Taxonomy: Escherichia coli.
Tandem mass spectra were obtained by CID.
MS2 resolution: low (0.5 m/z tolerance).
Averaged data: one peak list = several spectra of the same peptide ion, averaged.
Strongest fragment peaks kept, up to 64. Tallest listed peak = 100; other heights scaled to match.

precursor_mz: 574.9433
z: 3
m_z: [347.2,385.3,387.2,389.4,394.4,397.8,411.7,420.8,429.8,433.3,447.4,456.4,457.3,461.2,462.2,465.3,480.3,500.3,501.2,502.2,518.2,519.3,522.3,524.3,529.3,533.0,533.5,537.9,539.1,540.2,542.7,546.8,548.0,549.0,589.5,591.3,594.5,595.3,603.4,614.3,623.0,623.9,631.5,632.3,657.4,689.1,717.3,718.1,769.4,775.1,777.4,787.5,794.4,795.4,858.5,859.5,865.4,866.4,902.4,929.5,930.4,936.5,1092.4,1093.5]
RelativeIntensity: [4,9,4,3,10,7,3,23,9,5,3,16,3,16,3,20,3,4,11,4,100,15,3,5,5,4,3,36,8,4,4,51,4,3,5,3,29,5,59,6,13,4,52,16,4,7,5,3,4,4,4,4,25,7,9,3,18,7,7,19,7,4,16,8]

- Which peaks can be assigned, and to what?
  m/z 347.2: y3
m/z 461.2: y4
m/z 518.2: y5
m/z 794.4: y7
m/z 865.4: y8
m/z 433.3: y8++
m/z 936.5: y9
m/z 787.5: b7
m/z 394.4: b7++
m/z 858.5: b8
m/z 429.8: b8++
m/z 929.5: b9
m/z 465.3: b9++
m/z 1092.4: b10
m/z 546.8: b10++
m/z 603.4: b11++
m/z 717.3: b14++
m/z 500.3: y5-H2O
m/z 501.2: y5-NH3
m/z 614.3: y6-NH3
m/z 777.4: y7-NH3
m/z 769.4: b7-H2O
m/z 420.8: b8-H2O++
m/z 456.4: b9-H2O++
m/z 537.9: b10-H2O++
m/z 594.5: b11-H2O++
m/z 623.0: b12-H2O++
m/z 462.2: y4 isotope
m/z 502.2: y5-NH3 isotope
m/z 795.4: y7 isotope
m/z 859.5: b8 isotope
m/z 866.4: y8 isotope
m/z 930.4: b9 isotope
m/z 1093.5: b10 isotope

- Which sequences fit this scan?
  RTDAQNTAAYIGNGDR
Estimated probability: 0.99

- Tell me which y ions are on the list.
  y3, y4, y5, y7, y8 and y9.